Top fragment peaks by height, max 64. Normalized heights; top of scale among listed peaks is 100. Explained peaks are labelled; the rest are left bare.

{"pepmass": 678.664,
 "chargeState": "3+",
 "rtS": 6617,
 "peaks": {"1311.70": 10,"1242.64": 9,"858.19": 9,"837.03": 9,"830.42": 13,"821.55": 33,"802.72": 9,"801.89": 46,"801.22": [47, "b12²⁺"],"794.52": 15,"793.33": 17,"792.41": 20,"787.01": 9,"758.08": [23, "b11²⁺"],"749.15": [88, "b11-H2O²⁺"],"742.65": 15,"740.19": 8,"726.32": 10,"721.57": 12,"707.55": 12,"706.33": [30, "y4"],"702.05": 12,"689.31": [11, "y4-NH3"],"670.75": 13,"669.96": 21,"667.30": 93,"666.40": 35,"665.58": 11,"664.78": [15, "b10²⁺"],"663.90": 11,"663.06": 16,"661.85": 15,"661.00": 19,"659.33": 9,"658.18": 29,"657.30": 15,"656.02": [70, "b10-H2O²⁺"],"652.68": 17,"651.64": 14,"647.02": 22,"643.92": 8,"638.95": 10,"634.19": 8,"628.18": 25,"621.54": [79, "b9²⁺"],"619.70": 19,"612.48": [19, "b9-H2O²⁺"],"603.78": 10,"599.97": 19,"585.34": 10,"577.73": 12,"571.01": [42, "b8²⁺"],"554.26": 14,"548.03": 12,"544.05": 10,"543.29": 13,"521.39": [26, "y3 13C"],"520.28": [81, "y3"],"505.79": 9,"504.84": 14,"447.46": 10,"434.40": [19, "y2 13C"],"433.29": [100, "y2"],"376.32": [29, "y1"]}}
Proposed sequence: [+229.1629]-VASMEDM[+15.9949]MTSWSGK[+229.1629]
Confidence in the match: very low, 35%
Next best: [+229.1629]-VASMEDMM[+15.9949]TSWSGK[+229.1629] (very low, 35%); [+229.1629]-VASM[+15.9949]EDMMTSWSGK[+229.1629] (very low, 30%)
The fragments leave the site open.
Protein's organism: Paratrimastix pyriformis | Neutral mass: 2032.970 Da

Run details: In terms of species, the sample is from Paratrimastix pyriformis. Sample conditions: material: cells; tmt channels: differential centrifugation subcellular fractions (LOPIT). The peptides result from digestion with trypsin. Measured on Orbitrap Fusion (CID). Low-resolution MS/MS; allow 0.5 m/z on fragment masses.